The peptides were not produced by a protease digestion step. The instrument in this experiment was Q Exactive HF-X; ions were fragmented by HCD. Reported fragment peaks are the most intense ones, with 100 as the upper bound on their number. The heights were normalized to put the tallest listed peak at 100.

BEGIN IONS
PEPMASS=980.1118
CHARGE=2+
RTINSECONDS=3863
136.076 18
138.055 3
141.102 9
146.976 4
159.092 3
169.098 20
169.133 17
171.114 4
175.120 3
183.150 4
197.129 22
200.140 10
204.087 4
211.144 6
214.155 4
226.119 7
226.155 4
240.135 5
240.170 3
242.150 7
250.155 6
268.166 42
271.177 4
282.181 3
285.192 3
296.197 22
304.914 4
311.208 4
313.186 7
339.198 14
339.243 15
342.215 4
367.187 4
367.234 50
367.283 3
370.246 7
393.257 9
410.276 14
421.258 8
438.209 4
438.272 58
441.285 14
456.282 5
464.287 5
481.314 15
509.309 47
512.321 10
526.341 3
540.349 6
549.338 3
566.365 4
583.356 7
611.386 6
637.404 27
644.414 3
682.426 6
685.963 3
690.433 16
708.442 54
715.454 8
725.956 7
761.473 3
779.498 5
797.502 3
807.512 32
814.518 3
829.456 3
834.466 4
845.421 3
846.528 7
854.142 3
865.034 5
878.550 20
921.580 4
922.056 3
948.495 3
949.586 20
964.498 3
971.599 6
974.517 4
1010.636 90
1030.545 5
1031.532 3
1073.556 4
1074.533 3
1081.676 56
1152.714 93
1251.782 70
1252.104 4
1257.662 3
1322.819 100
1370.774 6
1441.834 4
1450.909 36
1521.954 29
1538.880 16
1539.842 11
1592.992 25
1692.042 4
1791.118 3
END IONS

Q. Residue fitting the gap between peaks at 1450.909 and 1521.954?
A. Taking the difference yields 71.045, in agreement with alanine (A), residue mass 71.037.

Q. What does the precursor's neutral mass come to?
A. Take the m/z, subtract 1.00728, multiply what remains by 2, and you get 1958.209 Da.

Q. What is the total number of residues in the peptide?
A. Residues: 21.

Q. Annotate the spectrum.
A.
141.10,a2
169.10,b2
169.13,internal-PV-CO
171.11,internal-VA
197.13,internal-PV
200.14,internal-AK
240.14,internal-AAP
240.17,a3
242.15,internal-VAA
250.16,b3-H2O
268.17,b3
271.18,internal-AAK
296.20,internal-PVV
313.19,internal-AVAA
339.24,a4
342.22,internal-AAKA
367.23,b4
370.25,internal-VAAK
410.28,a5
438.27,b5
481.31,a6
509.31,b6
566.37,internal-PVVAAK
637.40,b7
644.41,y6
690.43,b8-H2O
708.44,b8
715.45,y7
725.96,y15++
761.47,y16++
807.51,b9
814.52,y8
846.53,y18++
865.03,b19++
878.55,b10
921.58,b20++
949.59,b11
971.60,prec-NH3++
1010.64,y10
1081.68,y11
1152.71,y12
1251.78,y13
1322.82,y14
1450.91,y15
1521.95,y16
1592.99,y17
1692.04,y18
1791.12,y19

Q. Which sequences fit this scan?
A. APVVAAKAVAAPVVAARSVLV
Estimated probability: 99%